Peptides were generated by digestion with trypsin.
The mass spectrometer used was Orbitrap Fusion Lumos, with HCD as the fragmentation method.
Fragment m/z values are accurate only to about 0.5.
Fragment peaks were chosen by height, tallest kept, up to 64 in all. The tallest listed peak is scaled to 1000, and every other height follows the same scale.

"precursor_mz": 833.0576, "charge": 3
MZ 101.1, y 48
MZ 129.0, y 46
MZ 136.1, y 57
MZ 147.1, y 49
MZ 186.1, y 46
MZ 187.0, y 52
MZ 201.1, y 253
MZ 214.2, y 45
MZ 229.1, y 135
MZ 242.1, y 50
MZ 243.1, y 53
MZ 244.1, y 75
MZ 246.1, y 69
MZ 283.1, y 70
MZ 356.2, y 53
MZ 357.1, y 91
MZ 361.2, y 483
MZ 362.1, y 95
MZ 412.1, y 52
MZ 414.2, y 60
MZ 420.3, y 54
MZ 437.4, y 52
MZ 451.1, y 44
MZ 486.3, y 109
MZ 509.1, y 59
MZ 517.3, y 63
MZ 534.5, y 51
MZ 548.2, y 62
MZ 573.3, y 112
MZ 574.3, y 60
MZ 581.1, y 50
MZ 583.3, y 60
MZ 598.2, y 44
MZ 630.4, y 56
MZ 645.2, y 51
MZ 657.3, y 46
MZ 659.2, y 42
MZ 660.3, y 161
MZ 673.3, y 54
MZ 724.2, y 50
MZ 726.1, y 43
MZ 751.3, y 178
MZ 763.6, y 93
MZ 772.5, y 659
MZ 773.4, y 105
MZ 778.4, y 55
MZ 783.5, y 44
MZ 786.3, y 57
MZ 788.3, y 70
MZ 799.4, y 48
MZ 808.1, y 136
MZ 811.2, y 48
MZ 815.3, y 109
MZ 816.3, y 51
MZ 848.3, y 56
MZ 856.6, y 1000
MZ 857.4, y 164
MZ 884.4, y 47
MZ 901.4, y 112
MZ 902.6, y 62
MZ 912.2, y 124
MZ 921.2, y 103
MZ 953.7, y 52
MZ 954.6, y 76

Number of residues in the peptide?
25 residues.

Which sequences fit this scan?
1. DLQGGGEEPAPTGGASGDLKSPDWR: 0.99

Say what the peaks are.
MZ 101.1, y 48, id ?
MZ 129.0, y 46, id ?
MZ 136.1, y 57, id ?
MZ 147.1, y 49, id ?
MZ 186.1, y 46, id ?
MZ 187.0, y 52, id ?
MZ 201.1, y 253, id a_2
MZ 214.2, y 45, id ?
MZ 229.1, y 135, id b_2
MZ 242.1, y 50, id ?
MZ 243.1, y 53, id ?
MZ 244.1, y 75, id ?
MZ 246.1, y 69, id ?
MZ 283.1, y 70, id ?
MZ 356.2, y 53, id ?
MZ 357.1, y 91, id b_3
MZ 361.2, y 483, id y_2
MZ 362.1, y 95, id y_2 isotope
MZ 412.1, y 52, id ?
MZ 414.2, y 60, id b_4
MZ 420.3, y 54, id ?
MZ 437.4, y 52, id ?
MZ 451.1, y 44, id ?
MZ 486.3, y 109, id ?
MZ 509.1, y 59, id ?
MZ 517.3, y 63, id ?
MZ 534.5, y 51, id ?
MZ 548.2, y 62, id ?
MZ 573.3, y 112, id y_4
MZ 574.3, y 60, id ?
MZ 581.1, y 50, id ?
MZ 583.3, y 60, id ?
MZ 598.2, y 44, id ?
MZ 630.4, y 56, id ?
MZ 645.2, y 51, id ?
MZ 657.3, y 46, id b_7
MZ 659.2, y 42, id ?
MZ 660.3, y 161, id y_5
MZ 673.3, y 54, id y_13++
MZ 724.2, y 50, id ?
MZ 726.1, y 43, id ?
MZ 751.3, y 178, id ?
MZ 763.6, y 93, id y_15-H2O++
MZ 772.5, y 659, id y_15++
MZ 773.4, y 105, id ?
MZ 778.4, y 55, id ?
MZ 783.5, y 44, id ?
MZ 786.3, y 57, id b_8
MZ 788.3, y 70, id y_6
MZ 799.4, y 48, id ?
MZ 808.1, y 136, id y_16++
MZ 811.2, y 48, id ?
MZ 815.3, y 109, id ?
MZ 816.3, y 51, id ?
MZ 848.3, y 56, id ?
MZ 856.6, y 1000, id y_17++
MZ 857.4, y 164, id ?
MZ 884.4, y 47, id y_7-NH3
MZ 901.4, y 112, id y_7
MZ 902.6, y 62, id y_7 isotope
MZ 912.2, y 124, id ?
MZ 921.2, y 103, id y_18++
MZ 953.7, y 52, id ?
MZ 954.6, y 76, id ?

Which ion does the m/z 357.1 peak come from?
At m/z 357.1: b_3, corresponding to the first 3 residues (DLQ), charge 1+.

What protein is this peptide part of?
DNA oxidative demethylase ALKBH2 (Alkbh2, Q6P6J4), residues 12 to 36.

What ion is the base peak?
The signal at m/z 856.6 corresponds to y_17++, namely the last 17 residues (PAPTGGASGDLKSPDWR), charge 2+.